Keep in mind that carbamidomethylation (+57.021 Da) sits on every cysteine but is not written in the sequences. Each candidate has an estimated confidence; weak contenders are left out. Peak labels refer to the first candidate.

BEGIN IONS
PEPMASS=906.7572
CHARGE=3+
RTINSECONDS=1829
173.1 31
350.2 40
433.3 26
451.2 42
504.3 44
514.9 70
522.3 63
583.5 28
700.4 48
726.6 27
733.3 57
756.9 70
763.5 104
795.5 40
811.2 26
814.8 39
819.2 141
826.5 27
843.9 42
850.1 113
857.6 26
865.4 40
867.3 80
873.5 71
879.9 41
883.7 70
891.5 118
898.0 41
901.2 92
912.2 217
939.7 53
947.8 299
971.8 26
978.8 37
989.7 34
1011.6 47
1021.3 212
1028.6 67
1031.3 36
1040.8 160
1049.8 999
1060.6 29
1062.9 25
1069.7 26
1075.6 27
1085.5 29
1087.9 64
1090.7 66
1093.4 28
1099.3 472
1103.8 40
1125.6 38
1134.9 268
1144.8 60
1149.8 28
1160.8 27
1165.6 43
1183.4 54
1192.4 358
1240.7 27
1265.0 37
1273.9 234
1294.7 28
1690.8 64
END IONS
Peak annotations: 173.1: b2 | 451.2: b4 | 504.3: b5-H2O | 514.9: y11++ | 522.3: b5 | 763.5: y9 | 819.2: y15++ | 867.3: y25-H2O+++ | 873.5: y10-H2O | 883.7: y16++ | 891.5: y10 | 901.2: p-H2O+++ | 912.2: y17++ | 947.8: y18++ | 1011.6: y11-NH3 | 1021.3: y19++ | 1028.6: y11 | 1040.8: y20-H2O++ | 1049.8: y20++ | 1099.3: y21++ | 1134.9: y22++ | 1165.6: y12 | 1192.4: y23++ | 1273.9: y24++ | 1294.7: y13 | 1690.8: b15
Suggested sequence: TAYDAVGFAGEWREHHQGGAAGFAGR
Conf.: secure
PTMs: none
Elemental formula: C120H168N38O36
Monoisotopic mass: 2717.2483 Da
Mass error: +0.5 ppm
Cleavages seen: 15 of 25
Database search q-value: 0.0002
Observed mass: 2717.250 Da
Order taken from the database: T1-A2, W12-R13, G18-R26

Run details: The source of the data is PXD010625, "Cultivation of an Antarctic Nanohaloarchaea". The digesting enzyme was trypsin. Run on Orbitrap Fusion Lumos. The fragment scans are low resolution (about ±0.5 m/z).